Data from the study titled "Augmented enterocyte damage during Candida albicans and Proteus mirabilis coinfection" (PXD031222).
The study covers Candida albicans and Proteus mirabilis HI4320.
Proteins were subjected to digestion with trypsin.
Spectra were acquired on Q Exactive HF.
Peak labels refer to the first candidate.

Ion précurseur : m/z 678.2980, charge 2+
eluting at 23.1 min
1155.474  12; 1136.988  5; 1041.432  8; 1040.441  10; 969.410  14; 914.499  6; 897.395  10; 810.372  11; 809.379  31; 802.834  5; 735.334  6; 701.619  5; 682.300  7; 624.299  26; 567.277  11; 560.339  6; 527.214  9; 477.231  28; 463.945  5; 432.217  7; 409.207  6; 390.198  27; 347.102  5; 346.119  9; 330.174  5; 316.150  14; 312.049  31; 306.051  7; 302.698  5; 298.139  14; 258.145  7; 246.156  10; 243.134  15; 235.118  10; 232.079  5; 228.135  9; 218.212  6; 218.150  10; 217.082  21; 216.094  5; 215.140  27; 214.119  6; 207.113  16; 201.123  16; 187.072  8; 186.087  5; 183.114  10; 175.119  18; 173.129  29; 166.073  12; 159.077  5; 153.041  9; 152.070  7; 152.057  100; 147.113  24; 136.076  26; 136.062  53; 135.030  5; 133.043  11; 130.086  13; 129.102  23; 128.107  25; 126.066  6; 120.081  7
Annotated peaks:
120.081: immonium F
129.102: y1-H2O
130.086: y1-NH3
133.043: immonium C(cam)
147.113: y1
173.129: a2
183.114: b2-H2O
201.123: b2
258.145: y2-H2O
298.139: b3-H2O
316.150: b3
346.119: int C(+57.02)GQ
347.102: int DAC(+57.02)
390.198: y4
477.231: y5
624.299: y6
735.334: y7-NH3
809.379: y8
969.410: y9
1040.441: y10
1155.474: y11
Likeliest peptide: VTDAC(+57.02)GQFSGGEK
Confidence: 0.99
Formula: C55H86N16O22S | Calculated mass: 1354.5823 Da | Precursor error: -0.7 ppm | Bonds covered: 8 of 12 | Protein: Probable ATP-binding protein YheS (PMI2807, B4EYX1) | Organism: Proteus mirabilis | Observed mass: 1354.581 Da | Order taken from the database: V1-T2, G6-Q7, G10-E12